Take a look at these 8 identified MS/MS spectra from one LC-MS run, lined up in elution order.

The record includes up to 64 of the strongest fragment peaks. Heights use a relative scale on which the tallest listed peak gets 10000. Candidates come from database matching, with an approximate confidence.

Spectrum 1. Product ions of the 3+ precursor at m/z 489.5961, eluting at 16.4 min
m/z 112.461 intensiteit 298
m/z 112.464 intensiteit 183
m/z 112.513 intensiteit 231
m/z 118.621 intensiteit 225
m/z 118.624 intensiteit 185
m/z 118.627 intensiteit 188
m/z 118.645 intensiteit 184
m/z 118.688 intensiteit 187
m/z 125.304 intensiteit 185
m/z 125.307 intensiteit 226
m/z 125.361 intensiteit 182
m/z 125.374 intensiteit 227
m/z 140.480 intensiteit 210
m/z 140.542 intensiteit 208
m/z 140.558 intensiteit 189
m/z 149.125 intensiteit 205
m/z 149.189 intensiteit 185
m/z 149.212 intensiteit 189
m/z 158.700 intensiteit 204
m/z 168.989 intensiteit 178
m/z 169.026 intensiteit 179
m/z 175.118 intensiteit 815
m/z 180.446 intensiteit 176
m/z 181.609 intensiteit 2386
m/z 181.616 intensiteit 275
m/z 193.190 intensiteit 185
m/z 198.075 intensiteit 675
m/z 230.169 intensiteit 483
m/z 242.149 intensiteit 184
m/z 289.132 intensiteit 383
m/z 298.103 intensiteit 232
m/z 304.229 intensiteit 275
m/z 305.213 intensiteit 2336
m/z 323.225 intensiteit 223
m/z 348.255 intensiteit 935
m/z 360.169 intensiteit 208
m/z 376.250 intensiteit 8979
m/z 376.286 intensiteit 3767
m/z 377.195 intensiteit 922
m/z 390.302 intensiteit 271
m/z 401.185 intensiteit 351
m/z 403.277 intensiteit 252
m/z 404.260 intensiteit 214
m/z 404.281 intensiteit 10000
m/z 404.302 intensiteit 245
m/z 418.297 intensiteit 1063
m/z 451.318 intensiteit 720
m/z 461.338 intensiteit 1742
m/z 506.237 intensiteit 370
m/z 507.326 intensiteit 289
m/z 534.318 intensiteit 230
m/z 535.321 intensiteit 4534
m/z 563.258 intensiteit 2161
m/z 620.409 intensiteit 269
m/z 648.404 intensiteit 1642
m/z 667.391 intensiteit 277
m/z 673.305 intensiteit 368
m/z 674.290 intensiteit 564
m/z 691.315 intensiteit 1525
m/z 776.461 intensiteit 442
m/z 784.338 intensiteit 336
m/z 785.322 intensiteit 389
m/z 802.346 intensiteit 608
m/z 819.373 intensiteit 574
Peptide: [TMTpro]-VMLQQGEAMR (confidence 99%)
Mods: a TMTpro tag on the N-terminus
Calculated monoisotopic mass: 1465.7706 Da
Precursor error: -2.8 ppm
Bonds covered: 8 of 9
Observed mass: 1465.766 Da
What each peak is: 175.118 = y1, 242.149 = LQ internal, 289.132 = y2-NH3, 305.213 = intact tag, 360.169 = y3-NH3, 376.286 = a1, 377.195 = y3, 401.185 = y7-H2O²⁺, 404.281 = b1, 506.237 = y4, 507.326 = a2, 535.321 = b2, 563.258 = y5, 620.409 = a3, 648.404 = b3, 673.305 = y6-H2O, 674.290 = y6-NH3, 691.315 = y6, 776.461 = b4, 802.346 = y7-NH3, 819.373 = y7

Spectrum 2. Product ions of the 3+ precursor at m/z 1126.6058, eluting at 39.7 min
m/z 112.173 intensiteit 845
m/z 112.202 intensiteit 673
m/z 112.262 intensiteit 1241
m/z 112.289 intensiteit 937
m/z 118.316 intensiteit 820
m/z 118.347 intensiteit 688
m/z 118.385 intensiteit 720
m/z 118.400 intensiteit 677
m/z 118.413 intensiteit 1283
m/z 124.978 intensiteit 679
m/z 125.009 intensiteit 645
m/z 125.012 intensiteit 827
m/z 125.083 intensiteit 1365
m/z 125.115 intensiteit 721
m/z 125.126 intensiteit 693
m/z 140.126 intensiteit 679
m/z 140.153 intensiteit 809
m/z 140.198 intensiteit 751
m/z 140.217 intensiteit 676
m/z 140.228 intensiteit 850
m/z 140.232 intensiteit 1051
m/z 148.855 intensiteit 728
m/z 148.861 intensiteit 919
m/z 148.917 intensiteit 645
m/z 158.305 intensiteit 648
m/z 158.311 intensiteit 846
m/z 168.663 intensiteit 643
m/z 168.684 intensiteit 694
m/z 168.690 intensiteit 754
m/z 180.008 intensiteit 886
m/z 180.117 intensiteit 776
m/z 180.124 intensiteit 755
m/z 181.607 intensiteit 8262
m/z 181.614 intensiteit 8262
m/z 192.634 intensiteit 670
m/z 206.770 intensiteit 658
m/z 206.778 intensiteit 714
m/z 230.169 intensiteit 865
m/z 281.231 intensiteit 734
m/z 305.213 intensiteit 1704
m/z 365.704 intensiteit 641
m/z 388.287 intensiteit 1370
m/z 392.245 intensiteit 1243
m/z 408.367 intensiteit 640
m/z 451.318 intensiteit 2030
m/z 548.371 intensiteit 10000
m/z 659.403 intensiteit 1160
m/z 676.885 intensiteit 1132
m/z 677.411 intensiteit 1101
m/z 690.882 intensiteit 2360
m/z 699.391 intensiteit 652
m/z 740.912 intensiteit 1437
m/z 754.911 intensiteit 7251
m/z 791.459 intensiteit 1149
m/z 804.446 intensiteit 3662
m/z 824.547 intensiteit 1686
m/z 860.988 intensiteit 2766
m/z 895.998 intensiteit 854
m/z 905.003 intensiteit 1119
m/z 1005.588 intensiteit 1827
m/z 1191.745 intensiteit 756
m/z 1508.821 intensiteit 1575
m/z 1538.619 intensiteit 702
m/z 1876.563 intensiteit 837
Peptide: [TMTpro]-SK[TMTpro]PESNEQVLSC[Carbamidomethyl]EYITLNEPK[TMTpro] (confidence 99%)
Mods: a TMTpro tag on the N-terminus, a TMTpro tag on K2, carbamidomethylation on C12 and a TMTpro tag on K21
Calculated monoisotopic mass: 3376.8006 Da
Precursor error: -1.5 ppm
Bonds covered: 11 of 20
Observed mass: 3376.796 Da
What each peak is: 305.213 = intact tag, 392.245 = b1, 451.318 = y1, 548.371 = y2, 659.403 = y3-H2O, 677.411 = y3, 690.882 = b7²⁺, 754.911 = b8²⁺, 791.459 = y4, 804.446 = b9²⁺, 824.547 = b2, 860.988 = b10²⁺, 895.998 = b11-NH3²⁺, 1005.588 = y6, 1508.821 = b8

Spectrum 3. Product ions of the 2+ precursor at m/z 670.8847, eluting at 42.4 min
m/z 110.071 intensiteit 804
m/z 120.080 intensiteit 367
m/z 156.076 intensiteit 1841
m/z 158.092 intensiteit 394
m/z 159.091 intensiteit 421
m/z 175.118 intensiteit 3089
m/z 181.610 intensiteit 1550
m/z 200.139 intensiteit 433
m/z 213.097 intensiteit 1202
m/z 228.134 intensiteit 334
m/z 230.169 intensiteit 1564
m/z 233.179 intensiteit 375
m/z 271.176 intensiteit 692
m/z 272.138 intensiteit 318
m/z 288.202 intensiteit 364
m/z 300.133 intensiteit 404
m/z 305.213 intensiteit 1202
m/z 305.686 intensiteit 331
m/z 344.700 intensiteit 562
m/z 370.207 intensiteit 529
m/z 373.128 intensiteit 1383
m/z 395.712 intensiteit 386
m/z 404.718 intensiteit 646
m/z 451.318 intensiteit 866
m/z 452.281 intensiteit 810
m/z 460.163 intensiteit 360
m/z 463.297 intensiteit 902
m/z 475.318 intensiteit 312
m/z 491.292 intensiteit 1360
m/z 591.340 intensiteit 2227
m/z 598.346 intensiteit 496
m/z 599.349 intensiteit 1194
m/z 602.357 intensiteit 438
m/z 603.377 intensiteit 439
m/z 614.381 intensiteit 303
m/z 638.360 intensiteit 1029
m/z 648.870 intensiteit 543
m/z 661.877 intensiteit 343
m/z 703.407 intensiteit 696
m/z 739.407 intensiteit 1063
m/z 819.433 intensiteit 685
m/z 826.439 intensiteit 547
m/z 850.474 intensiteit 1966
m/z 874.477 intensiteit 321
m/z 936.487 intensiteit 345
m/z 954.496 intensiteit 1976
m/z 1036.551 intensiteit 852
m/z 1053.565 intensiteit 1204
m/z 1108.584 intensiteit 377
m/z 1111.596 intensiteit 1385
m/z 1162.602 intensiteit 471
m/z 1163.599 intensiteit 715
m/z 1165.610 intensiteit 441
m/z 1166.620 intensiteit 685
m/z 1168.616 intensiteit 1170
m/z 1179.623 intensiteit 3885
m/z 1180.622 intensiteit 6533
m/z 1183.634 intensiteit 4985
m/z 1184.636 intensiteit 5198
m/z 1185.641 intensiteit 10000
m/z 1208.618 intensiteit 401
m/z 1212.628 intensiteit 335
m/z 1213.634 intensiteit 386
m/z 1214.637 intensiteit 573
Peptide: [TMTpro]-WFTSQVIR (confidence 99%)
Mods: a TMTpro tag on the N-terminus
Calculated monoisotopic mass: 1339.7573 Da
Precursor error: -1.8 ppm
Bonds covered: 7 of 7
Observed mass: 1339.755 Da
What each peak is: 120.080 = immonium F, 158.092 = y1-NH3, 159.091 = immonium W, 175.118 = y1, 271.176 = y2-NH3, 288.202 = y2, 305.213 = intact tag, 463.297 = a1, 491.292 = b1, 602.357 = y5, 638.360 = b2, 661.877 = parent-H2O²⁺, 703.407 = y6, 739.407 = b3, 826.439 = b4, 850.474 = y7, 936.487 = b5-H2O, 954.496 = b5, 1053.565 = b6

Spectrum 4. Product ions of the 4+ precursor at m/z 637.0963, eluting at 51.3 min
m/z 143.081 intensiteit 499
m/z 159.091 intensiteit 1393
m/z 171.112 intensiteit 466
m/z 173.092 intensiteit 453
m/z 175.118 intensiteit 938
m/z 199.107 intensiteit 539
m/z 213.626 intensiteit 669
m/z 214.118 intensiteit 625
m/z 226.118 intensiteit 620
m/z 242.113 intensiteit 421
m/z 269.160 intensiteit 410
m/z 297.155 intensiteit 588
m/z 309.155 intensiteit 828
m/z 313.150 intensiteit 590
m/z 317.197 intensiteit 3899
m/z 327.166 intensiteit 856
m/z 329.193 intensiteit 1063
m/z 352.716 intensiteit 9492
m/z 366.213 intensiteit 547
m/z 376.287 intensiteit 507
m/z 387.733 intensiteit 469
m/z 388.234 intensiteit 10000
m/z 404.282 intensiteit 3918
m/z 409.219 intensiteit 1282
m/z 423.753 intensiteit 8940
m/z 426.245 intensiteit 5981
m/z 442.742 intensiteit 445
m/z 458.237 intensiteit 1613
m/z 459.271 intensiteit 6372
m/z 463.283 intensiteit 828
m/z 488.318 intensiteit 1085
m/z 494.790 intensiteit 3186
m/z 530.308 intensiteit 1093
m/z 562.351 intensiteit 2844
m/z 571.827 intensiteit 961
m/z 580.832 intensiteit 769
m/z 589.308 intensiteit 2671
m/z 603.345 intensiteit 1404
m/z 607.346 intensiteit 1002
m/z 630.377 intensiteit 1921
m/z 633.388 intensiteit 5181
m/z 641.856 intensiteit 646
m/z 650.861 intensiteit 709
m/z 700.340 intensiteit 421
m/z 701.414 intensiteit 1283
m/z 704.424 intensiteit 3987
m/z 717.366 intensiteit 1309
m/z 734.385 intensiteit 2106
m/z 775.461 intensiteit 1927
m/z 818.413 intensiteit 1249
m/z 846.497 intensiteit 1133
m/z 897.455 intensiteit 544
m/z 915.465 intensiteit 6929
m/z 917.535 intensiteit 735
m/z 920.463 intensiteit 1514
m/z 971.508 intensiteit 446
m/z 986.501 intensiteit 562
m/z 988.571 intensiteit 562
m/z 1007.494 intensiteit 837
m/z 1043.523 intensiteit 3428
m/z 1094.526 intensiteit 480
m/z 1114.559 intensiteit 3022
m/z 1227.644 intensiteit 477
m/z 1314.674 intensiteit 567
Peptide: [TMTpro]-GTVAAAAAAATASIAGAPTQYPPGR (confidence 99%)
Mods: a TMTpro tag on the N-terminus
Calculated monoisotopic mass: 2544.3621 Da
Precursor error: -2.4 ppm
Bonds covered: 20 of 24
Observed mass: 2544.356 Da
What each peak is: 143.081 = AA internal, 171.112 = VA internal, 173.092 = AT internal, 175.118 = y1, 199.107 = PT internal, 213.626 = y4²⁺, 214.118 = AAA internal, 226.118 = GAP internal, 297.155 = AGAP internal, 309.155 = PTQ-H2O internal, 327.166 = PTQ internal, 329.193 = y3, 409.219 = y4-NH3, 426.245 = y4, 458.237 = y8²⁺, 463.283 = b2, 562.351 = b3, 589.308 = y5, 633.388 = b4, 700.340 = y6-NH3, 704.424 = b5, 717.366 = y6, 775.461 = b6, 818.413 = y7, 846.497 = b7, 897.455 = y8-H2O, 915.465 = y8, 917.535 = b8, 986.501 = y9, 988.571 = b9, 1043.523 = y10, 1114.559 = y11, 1227.644 = y12, 1314.674 = y13

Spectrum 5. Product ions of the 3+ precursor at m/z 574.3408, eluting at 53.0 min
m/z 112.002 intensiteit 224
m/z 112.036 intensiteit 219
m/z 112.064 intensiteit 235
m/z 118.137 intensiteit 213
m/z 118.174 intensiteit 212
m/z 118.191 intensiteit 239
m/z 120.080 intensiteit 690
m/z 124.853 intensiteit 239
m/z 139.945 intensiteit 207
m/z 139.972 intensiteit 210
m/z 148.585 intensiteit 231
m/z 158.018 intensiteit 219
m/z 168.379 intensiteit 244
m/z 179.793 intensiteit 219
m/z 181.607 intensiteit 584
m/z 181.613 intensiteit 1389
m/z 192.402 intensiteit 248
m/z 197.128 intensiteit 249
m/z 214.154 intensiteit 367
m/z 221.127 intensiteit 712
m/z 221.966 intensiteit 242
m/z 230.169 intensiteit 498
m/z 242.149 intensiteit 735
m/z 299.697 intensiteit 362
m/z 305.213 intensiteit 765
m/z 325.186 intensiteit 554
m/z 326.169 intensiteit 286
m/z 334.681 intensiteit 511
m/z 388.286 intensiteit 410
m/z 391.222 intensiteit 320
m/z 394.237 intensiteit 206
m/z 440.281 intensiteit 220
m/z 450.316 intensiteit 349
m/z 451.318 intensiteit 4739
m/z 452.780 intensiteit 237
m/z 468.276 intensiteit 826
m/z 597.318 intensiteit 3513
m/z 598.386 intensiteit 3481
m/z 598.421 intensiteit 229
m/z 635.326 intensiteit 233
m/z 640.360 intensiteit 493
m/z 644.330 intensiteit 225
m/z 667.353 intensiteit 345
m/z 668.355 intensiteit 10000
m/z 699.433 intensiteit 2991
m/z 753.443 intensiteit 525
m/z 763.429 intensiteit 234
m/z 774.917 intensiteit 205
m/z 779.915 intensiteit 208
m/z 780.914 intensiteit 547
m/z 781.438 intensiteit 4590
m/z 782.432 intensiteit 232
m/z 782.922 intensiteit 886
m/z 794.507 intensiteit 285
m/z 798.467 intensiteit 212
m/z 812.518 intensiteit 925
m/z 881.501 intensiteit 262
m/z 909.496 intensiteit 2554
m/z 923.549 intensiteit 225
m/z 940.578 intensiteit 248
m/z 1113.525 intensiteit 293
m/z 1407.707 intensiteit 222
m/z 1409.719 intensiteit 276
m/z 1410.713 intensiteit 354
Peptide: [TMTpro]-YEAIQLTFK[TMTpro] (confidence 99%)
Mods: a TMTpro tag on the N-terminus and a TMTpro tag on K9
Calculated monoisotopic mass: 1720.0057 Da
Precursor error: -2.9 ppm
Bonds covered: 8 of 8
Observed mass: 1720.001 Da
What each peak is: 120.080 = immonium F, 214.154 = IQ-CO internal, 242.149 = IQ internal, 299.697 = y2²⁺, 305.213 = intact tag, 440.281 = a1, 451.318 = y1, 468.276 = b1, 597.318 = b2, 598.386 = y2, 640.360 = a3, 668.355 = b3, 699.433 = y3, 753.443 = a4, 763.429 = b4-H2O, 781.438 = b4, 794.507 = y4-H2O, 812.518 = y4, 881.501 = a5, 909.496 = b5, 923.549 = y5-NH3, 940.578 = y5

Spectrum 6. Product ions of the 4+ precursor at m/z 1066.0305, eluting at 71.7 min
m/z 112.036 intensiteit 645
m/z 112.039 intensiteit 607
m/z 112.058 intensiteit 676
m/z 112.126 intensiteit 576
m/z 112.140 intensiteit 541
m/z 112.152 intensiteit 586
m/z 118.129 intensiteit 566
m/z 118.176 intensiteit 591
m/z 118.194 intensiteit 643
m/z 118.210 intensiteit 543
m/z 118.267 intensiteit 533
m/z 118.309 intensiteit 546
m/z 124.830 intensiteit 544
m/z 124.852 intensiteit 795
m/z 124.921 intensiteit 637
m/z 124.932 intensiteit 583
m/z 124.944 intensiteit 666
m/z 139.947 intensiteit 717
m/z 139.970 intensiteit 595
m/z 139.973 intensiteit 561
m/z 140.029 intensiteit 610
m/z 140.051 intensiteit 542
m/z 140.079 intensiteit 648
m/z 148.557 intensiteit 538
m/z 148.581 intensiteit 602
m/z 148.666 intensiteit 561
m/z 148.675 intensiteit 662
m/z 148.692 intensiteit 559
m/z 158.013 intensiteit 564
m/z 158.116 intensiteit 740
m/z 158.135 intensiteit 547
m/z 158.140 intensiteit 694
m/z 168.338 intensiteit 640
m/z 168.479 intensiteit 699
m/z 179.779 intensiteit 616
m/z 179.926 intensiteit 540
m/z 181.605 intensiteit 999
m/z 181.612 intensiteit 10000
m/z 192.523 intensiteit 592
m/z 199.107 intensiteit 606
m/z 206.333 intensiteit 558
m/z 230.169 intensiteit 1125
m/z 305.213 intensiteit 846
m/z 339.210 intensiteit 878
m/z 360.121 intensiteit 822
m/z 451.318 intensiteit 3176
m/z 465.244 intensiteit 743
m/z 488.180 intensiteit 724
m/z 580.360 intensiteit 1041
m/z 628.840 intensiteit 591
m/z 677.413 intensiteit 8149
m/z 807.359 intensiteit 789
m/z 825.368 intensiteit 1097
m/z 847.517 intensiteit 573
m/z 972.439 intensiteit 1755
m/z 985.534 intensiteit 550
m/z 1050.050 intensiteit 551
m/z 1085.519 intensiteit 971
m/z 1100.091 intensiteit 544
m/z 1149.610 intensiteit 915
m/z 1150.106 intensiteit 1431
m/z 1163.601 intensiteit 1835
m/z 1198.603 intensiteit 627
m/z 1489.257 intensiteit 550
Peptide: [TMTpro]-C[Carbamidomethyl]SEGSFLLTTFPRPVTVEPM[Oxidation]DQLDDEEGLPEK[TMTpro] (confidence 90%)
Mods: a TMTpro tag on the N-terminus, carbamidomethylation on C1, oxidation on M20 and a TMTpro tag on K32
Calculated monoisotopic mass: 4260.1103 Da
Precursor error: -4.1 ppm
Bonds covered: 10 of 31
Observed mass: 4260.093 Da
What each peak is: 305.213 = intact tag, 339.210 = y3²⁺, 360.121 = PM[Oxidation]D internal, 451.318 = y1, 465.244 = b1, 488.180 = PM[Oxidation]DQ internal, 580.360 = y2, 677.413 = y3, 807.359 = b5-H2O, 825.368 = b5, 847.517 = y5, 972.439 = b6, 1085.519 = b7, 1163.601 = b18²⁺, 1198.603 = b8

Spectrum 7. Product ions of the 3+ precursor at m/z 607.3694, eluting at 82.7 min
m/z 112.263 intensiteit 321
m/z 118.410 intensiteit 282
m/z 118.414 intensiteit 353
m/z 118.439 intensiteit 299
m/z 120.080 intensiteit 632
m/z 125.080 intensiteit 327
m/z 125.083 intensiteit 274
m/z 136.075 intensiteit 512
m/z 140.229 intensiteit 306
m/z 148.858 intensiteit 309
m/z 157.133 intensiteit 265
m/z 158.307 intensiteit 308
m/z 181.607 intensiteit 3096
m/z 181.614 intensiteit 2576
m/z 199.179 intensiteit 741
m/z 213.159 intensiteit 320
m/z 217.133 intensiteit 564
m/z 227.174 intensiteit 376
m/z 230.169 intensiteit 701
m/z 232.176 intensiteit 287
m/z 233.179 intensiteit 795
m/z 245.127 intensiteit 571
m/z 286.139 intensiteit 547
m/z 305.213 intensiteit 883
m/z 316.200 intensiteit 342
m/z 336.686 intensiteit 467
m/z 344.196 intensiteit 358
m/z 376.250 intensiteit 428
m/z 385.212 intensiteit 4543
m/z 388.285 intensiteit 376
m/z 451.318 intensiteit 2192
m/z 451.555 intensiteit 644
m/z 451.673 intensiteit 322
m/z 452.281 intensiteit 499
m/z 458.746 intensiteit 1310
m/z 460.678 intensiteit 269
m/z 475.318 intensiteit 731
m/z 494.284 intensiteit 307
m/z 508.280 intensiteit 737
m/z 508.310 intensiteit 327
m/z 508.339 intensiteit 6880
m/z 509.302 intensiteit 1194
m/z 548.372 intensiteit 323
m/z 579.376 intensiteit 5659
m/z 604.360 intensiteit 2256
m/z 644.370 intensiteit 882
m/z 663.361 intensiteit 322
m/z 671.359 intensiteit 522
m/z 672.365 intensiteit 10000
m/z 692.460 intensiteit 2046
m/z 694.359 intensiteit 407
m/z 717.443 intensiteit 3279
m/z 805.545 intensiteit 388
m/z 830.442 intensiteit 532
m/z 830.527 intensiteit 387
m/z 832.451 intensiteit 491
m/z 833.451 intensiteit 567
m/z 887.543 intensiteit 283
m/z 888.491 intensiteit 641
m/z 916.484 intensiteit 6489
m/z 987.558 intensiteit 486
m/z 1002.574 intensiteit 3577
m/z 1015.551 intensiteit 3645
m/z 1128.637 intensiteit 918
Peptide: [TMTpro]-FGYPFVIIAGK[TMTpro] (confidence 99%)
Mods: a TMTpro tag on the N-terminus and a TMTpro tag on K11
Calculated monoisotopic mass: 1819.0893 Da
Precursor error: -1.6 ppm
Bonds covered: 9 of 10
Observed mass: 1819.086 Da
What each peak is: 120.080 = immonium F, 136.075 = immonium Y, 199.179 = II-CO internal, 213.159 = VI internal, 217.133 = PF-CO internal, 227.174 = II internal, 245.127 = PF internal, 305.213 = intact tag, 344.196 = PFV internal, 451.318 = y1, 452.281 = b1, 508.339 = y2, 509.302 = b2, 579.376 = y3, 644.370 = a3, 672.365 = b3, 692.460 = y4, 805.545 = y5, 888.491 = a5, 916.484 = b5, 987.558 = a6, 1015.551 = b6, 1128.637 = b7

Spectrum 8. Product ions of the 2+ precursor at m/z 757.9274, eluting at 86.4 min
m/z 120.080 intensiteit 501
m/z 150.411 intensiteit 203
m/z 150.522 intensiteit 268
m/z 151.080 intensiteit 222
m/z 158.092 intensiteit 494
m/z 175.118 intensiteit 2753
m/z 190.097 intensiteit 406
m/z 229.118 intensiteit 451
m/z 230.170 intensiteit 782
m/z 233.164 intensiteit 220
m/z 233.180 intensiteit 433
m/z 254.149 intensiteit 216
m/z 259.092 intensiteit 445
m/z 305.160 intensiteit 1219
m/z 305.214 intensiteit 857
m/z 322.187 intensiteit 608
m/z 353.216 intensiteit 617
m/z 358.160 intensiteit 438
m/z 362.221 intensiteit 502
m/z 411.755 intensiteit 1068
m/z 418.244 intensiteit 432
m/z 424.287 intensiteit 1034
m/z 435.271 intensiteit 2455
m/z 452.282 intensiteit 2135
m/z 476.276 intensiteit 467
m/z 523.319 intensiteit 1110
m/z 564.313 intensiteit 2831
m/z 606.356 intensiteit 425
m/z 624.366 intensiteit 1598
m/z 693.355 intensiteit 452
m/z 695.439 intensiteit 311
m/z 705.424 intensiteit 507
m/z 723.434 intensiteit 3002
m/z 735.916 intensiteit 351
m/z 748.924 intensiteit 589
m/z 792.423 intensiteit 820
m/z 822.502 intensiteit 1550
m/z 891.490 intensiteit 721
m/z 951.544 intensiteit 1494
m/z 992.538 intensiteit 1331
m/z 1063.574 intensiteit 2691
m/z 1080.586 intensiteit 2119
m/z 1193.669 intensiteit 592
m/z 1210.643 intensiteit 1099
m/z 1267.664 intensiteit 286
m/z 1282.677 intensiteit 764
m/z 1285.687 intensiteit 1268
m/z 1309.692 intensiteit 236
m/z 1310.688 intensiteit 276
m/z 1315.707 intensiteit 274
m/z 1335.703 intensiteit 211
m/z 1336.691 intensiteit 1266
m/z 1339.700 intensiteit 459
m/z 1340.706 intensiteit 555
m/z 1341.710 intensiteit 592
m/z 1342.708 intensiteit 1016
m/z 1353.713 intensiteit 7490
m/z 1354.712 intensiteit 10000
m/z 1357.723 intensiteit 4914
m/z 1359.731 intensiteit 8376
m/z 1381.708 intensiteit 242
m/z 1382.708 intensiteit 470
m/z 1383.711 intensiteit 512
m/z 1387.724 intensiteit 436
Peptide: [TMTpro]-FATVVEELFR (confidence 99%)
Mods: a TMTpro tag on the N-terminus
Calculated monoisotopic mass: 1513.8465 Da
Precursor error: -4.1 ppm
Bonds covered: 9 of 9
Observed mass: 1513.840 Da
What each peak is: 120.080 = immonium F, 158.092 = y1-NH3, 175.118 = y1, 229.118 = VE internal, 259.092 = EE internal, 305.160 = y2-NH3, 305.214 = intact tag, 322.187 = y2, 358.160 = VEE internal, 418.244 = y3-NH3, 424.287 = a1, 435.271 = y3, 452.282 = b1, 523.319 = b2, 564.313 = y4, 606.356 = b3-H2O, 624.366 = b3, 693.355 = y5, 695.439 = a4, 705.424 = b4-H2O, 723.434 = b4, 748.924 = parent-H2O²⁺, 792.423 = y6, 822.502 = b5, 891.490 = y7, 951.544 = b6, 992.538 = y8, 1063.574 = y9, 1080.586 = b7, 1193.669 = b8

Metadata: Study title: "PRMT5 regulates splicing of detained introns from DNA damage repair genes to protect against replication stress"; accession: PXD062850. The analysed material came from Homo sapiens. Conditions of this sample: material: Merkel cell carcinoma cells. Digestion of the proteins employed trypsin. Note that the data were acquired on Orbitrap Eclipse with HCD fragmentation.